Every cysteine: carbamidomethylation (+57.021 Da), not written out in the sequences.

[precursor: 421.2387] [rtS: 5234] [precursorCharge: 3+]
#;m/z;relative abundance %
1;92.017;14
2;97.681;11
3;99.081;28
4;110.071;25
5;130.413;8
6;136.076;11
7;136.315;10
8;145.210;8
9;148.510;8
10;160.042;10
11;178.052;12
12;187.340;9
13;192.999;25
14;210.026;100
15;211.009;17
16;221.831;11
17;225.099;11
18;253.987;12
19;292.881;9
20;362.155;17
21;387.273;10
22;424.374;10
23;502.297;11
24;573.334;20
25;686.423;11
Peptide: HSHLTLADVIR [0.99]
PTMs: none
Elemental formula: C55H92N18O16
Bond coverage: 6 of 10
Species: Leishmania tarentolae
Measured neutral mass: 1260.694 Da
Peak annotations: [(387.27, "y3"), (502.30, "y4"), (573.33, "y5"), (686.42, "y6"), (225.10, "b2"), (362.16, "b3"), (110.07, "immonium H")]

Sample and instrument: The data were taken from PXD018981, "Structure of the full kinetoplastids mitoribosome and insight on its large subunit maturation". The study covers Leishmania tarentolae and Trypanosoma cruzi cruzi. Digest: trypsin. Recorded on Q Exactive.